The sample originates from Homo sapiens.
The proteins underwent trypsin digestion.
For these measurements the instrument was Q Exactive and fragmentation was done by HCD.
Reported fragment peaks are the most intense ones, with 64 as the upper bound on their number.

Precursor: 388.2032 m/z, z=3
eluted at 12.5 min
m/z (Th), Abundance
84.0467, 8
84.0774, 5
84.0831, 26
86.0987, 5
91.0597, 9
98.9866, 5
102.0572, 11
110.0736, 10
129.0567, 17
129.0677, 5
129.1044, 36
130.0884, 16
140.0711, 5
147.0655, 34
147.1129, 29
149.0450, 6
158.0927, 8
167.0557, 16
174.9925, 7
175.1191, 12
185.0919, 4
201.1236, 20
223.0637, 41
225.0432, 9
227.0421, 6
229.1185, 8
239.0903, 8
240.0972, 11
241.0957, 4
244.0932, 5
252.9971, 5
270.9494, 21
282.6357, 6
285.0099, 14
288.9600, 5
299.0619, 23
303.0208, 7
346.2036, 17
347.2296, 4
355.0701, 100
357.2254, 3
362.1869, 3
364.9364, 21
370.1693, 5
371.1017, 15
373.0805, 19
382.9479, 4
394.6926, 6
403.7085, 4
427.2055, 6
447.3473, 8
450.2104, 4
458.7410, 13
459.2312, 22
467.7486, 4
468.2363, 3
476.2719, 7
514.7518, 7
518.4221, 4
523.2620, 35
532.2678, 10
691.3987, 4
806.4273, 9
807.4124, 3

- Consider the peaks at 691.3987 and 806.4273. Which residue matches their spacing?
  Measured gap 115.0286 versus residue mass 115.0269: a match to aspartate (D).

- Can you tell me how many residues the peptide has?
  It has 10 residues.

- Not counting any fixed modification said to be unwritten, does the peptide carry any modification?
  No, there is none to report.

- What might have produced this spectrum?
  #1 VEQDSKETVK	confident, 99%

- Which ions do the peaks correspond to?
  523.2620 is y9-H2O++, 147.1129 is y1+, 459.2312 is y8-NH3++, 201.1236 is a2+, 346.2036 is y6++, 130.0884 is y1-NH3+, 458.7410 is y8-H2O++, 532.2678 is y9++, 806.4273 is y7+, 229.1185 is b2+, 476.2719 is y4+, 347.2296 is y3+, 691.3987 is y6+, 450.2104 is b8-H2O++, 467.7486 is y8++

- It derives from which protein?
  PHD finger protein 3 (PHF3, Q92576), residues 318 to 327.